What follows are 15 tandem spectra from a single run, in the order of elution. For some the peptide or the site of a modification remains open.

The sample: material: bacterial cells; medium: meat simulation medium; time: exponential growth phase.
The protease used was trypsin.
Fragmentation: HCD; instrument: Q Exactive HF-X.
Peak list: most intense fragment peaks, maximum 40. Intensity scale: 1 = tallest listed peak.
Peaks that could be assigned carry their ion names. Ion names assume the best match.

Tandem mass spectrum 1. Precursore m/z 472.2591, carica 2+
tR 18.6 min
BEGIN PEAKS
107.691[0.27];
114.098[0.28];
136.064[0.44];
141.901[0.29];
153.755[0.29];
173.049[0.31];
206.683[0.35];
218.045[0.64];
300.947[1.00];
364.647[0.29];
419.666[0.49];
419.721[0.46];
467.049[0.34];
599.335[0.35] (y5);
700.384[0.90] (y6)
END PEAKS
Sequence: DKTSTVHR
Assignment confidence: 0.75
Lower-ranked matches: something else 0.25

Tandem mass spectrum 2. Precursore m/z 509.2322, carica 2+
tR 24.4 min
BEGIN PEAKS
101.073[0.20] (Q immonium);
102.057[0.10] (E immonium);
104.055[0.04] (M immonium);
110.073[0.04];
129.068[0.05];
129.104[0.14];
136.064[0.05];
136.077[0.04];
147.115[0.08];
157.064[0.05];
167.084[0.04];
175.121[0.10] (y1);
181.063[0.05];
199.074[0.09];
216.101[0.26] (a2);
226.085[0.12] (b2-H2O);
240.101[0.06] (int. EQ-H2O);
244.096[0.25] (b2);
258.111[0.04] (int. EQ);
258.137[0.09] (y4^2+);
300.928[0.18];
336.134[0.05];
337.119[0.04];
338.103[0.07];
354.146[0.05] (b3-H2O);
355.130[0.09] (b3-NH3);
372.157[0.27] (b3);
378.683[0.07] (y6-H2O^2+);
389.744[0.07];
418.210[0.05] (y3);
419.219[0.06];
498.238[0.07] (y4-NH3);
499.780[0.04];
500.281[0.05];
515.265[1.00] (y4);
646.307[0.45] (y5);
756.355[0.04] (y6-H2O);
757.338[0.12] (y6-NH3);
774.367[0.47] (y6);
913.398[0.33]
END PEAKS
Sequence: NEQMPNER
Assignment confidence: 0.95
Lower-ranked matches: n/a
Precursor error: +15.0 ppm
Bonds covered: 5 of 7
Residues whose order the peaks leave open: N1-E2, N6-E7

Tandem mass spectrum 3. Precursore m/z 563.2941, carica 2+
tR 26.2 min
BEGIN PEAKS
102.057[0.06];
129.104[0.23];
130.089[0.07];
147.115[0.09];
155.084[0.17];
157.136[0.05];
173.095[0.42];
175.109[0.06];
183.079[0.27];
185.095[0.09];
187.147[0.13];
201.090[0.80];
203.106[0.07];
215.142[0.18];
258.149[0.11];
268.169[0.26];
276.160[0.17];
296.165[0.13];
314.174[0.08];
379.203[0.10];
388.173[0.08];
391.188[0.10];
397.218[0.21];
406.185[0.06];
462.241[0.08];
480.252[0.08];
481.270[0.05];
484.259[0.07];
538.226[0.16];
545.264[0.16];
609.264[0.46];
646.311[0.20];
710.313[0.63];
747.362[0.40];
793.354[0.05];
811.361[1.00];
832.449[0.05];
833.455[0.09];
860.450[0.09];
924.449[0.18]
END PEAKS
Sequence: unknown

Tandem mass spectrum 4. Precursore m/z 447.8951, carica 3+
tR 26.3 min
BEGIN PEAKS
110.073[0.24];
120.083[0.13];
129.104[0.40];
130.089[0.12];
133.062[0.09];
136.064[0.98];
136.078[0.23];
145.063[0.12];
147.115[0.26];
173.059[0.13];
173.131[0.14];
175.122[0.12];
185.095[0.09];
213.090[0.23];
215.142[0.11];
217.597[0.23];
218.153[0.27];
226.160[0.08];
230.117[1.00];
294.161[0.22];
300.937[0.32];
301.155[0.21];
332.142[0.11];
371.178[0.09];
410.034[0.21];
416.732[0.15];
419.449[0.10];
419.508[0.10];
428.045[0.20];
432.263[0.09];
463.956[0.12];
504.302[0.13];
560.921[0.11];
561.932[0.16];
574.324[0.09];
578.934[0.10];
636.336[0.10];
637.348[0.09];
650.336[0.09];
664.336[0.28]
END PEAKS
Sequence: no confident match

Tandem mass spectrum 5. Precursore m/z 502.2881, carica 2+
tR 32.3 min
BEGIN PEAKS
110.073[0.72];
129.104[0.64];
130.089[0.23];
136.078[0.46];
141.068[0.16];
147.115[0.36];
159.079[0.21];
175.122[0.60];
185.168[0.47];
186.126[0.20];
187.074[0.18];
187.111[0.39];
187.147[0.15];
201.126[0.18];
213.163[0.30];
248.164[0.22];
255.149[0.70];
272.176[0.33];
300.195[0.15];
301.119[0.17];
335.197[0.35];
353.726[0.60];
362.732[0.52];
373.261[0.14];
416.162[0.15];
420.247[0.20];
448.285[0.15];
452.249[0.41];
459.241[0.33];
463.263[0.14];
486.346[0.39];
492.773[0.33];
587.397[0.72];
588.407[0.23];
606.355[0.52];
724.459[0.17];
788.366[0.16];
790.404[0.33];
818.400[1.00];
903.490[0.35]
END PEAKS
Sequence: no reliable match

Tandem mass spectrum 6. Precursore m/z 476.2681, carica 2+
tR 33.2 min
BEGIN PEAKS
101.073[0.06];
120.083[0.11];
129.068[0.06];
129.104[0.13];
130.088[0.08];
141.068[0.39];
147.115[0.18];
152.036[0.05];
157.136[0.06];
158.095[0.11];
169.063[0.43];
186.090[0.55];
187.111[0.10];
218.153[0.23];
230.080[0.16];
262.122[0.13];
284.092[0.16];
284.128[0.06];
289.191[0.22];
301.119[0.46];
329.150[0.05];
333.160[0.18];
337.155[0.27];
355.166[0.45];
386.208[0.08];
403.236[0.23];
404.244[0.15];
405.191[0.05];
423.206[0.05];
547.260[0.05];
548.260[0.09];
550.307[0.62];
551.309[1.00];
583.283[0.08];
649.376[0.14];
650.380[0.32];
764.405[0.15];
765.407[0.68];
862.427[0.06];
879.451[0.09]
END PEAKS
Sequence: no reliable match

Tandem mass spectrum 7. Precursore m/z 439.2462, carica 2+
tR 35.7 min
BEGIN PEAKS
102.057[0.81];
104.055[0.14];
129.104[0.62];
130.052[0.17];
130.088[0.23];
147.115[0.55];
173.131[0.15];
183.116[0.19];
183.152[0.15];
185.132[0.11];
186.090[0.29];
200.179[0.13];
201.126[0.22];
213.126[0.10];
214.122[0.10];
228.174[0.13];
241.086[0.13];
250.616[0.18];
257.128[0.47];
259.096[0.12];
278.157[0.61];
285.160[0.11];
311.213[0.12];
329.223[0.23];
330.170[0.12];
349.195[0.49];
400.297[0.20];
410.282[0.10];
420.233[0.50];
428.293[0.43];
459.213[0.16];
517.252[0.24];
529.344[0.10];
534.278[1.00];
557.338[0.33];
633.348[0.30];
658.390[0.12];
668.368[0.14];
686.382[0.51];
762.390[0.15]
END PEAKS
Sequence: unidentified

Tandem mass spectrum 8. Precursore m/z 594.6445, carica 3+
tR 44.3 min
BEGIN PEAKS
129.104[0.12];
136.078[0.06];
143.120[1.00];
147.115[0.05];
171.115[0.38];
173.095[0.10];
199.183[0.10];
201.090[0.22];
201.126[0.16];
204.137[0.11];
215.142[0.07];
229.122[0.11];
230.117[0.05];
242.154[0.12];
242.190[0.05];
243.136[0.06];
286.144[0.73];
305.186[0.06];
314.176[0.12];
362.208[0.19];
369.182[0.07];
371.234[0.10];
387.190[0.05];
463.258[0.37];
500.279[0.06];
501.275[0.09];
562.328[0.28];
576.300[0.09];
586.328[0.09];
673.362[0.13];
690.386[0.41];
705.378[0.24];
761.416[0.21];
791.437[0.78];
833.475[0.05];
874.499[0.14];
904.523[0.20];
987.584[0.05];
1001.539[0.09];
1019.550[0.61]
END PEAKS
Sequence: not identified

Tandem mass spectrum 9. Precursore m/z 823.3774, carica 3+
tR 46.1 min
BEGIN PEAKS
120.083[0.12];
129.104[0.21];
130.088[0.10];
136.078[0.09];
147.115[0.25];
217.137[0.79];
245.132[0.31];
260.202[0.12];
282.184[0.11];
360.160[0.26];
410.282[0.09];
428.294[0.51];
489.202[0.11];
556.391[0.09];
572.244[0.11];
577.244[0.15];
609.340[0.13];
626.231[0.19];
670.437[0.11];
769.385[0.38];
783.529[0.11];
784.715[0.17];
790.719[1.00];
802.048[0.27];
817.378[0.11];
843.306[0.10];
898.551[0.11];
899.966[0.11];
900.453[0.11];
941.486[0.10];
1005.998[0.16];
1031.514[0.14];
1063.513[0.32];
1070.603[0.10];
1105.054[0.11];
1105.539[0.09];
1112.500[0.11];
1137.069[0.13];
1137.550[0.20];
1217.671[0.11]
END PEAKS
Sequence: unidentified

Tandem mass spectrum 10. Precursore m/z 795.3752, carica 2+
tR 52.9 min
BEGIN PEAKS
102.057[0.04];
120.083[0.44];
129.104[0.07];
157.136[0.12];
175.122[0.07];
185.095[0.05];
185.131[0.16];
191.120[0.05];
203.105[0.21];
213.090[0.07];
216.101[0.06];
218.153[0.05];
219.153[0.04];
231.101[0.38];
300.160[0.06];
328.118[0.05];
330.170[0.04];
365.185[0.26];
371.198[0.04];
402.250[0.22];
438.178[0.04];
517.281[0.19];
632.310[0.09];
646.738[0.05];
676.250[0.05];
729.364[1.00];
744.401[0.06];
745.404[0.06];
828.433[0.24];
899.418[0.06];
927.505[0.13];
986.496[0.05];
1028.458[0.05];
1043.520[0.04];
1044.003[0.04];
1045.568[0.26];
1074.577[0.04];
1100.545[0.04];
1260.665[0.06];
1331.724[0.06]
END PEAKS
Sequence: not identified

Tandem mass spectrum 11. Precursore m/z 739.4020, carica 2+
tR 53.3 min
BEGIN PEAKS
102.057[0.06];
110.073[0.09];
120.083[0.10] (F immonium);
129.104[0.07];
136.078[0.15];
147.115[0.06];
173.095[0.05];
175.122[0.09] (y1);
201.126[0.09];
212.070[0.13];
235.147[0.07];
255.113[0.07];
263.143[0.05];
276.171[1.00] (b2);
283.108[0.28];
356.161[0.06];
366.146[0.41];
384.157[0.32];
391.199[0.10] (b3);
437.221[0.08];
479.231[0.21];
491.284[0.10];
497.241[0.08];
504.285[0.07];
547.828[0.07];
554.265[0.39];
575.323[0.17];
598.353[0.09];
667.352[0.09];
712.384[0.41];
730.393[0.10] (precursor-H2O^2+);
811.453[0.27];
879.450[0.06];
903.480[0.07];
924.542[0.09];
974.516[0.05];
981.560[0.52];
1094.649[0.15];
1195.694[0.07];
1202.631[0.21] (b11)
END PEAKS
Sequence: KFDRLGGGEEITR
Assignment confidence: 0.35
Lower-ranked matches: something else 0.65

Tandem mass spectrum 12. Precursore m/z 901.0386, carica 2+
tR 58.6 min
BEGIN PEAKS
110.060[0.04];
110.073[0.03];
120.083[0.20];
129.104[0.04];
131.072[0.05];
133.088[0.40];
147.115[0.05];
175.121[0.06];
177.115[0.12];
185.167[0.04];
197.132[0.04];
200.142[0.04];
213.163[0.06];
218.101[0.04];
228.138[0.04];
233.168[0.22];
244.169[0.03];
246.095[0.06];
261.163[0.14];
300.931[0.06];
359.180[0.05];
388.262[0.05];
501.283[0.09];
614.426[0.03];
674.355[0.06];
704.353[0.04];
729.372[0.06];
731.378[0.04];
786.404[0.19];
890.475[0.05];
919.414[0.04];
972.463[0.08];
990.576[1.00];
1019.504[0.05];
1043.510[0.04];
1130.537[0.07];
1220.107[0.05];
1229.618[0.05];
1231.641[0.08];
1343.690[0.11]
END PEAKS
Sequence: unknown

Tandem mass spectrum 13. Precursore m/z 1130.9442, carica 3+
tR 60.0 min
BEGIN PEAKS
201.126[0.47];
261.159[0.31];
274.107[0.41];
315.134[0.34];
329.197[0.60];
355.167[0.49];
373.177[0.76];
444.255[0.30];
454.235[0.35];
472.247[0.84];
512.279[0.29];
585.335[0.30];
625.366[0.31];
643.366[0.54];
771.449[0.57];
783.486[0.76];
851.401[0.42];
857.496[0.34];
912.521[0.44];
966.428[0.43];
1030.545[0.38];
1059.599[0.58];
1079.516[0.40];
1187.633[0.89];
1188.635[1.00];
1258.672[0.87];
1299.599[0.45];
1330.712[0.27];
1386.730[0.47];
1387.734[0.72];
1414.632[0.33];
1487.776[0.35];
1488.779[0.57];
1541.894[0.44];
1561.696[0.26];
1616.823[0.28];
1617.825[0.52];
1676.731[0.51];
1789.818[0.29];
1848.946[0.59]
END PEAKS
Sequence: unknown

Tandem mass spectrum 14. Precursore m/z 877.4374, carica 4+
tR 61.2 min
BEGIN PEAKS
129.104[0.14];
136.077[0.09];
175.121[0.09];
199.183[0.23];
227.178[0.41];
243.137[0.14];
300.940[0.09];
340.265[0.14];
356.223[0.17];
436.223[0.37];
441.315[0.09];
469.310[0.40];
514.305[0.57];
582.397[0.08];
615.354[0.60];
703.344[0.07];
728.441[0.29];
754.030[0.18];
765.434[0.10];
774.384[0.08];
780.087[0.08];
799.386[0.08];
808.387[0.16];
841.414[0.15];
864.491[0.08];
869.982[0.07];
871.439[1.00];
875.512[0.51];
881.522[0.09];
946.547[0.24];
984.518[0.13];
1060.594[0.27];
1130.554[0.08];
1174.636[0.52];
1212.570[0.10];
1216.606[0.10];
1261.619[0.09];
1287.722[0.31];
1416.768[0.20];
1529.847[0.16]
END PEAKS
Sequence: unassigned

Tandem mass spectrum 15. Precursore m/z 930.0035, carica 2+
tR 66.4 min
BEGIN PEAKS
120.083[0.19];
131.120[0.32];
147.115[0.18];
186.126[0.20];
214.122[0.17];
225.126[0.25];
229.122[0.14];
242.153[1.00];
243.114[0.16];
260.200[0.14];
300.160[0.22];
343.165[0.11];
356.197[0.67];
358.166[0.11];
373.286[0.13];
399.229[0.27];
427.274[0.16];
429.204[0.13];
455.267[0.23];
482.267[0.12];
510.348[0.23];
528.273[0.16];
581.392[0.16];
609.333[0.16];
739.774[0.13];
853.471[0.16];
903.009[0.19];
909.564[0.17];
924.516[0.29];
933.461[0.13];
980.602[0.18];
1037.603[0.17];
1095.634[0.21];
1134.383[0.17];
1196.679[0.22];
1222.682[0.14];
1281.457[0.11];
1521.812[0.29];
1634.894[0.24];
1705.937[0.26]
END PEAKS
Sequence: unknown